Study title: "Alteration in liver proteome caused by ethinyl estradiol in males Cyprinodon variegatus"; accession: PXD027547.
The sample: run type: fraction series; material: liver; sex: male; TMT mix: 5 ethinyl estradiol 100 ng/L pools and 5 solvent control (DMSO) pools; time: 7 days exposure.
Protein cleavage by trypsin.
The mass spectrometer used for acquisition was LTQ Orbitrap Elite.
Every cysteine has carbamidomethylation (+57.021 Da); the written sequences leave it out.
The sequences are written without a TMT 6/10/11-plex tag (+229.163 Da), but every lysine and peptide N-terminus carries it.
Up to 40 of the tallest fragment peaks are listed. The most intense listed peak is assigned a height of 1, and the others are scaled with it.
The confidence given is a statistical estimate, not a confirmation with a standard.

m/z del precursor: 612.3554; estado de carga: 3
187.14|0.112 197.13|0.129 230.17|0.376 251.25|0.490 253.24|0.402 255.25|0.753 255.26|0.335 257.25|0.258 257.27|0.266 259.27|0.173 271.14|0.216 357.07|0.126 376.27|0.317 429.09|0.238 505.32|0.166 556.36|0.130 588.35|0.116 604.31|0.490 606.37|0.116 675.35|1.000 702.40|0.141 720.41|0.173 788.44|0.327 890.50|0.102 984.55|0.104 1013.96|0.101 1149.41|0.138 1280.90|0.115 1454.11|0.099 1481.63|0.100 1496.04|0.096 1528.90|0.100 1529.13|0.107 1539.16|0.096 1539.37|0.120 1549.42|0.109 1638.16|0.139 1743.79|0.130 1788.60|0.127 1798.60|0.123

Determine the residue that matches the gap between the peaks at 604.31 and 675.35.
The distance between the peaks is 71.04, which fits the residue mass of alanine (A), 71.04.

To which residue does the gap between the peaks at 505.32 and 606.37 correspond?
The residue matching the gap of 101.05 is threonine (T), residue mass 101.05.

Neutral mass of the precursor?
Applying (m/z − 1.00728) × 3 yields 1834.044 Da.

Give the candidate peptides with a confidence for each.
{"ESSAALLTINTEK": 0.99}

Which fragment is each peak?
b5 (675.35); b4 (604.31); cleaved tag (230.17); b6 (788.44); y1 (376.27); y4 (720.41); y2 (505.32); y4-H2O (702.40); y3 (606.37); y3-H2O (588.35); b8-H2O (984.55)